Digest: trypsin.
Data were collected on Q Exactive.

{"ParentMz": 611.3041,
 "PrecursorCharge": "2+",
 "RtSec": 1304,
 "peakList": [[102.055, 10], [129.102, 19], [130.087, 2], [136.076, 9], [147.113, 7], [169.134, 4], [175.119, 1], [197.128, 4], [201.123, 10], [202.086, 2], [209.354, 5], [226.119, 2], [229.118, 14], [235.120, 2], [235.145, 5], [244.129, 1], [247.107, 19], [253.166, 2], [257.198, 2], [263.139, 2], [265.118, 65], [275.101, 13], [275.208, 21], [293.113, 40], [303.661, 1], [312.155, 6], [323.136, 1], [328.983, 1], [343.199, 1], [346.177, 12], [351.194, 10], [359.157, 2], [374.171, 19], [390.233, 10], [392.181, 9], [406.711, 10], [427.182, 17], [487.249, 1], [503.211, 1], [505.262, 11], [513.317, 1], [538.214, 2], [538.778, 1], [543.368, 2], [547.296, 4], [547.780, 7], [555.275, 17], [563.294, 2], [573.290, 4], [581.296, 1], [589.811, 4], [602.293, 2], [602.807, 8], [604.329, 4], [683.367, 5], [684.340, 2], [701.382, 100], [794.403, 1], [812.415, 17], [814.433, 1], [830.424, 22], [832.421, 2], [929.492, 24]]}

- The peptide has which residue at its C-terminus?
  The residue is lysine (K).

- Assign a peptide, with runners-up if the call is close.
  1. EYVEPVDDKK: 0.99

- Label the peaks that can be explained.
  102.055 a1, 129.102 y1-H2O, 130.087 y1-NH3, 136.076 Imm-Y, 147.113 y1, 169.134 int PV-CO, 197.128 int PV, 201.123 int VE-CO, 229.118 int VE, 235.145 int YV-CO, 244.129 int DK, 257.198 y2-H2O, 263.139 int YV, 265.118 a2, 275.101 b2-H2O, 275.208 y2, 293.113 b2, 312.155 int PVD, 351.194 y6++, 359.157 int DDK, 374.171 b3-H2O, 390.233 y3, 392.181 b3, 406.711 y7-H2O++, 427.182 int PVDD, 487.249 y4-H2O, 503.211 b4-H2O, 505.262 y4, 555.275 int PVDDK, 602.293 prec-H2O++, 604.329 y5, 683.367 y6-H2O, 701.382 y6, 812.415 y7-H2O, 830.424 y7, 929.492 y8

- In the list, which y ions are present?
  y1, y2, y3, y4, y5, y6, y7 and y8.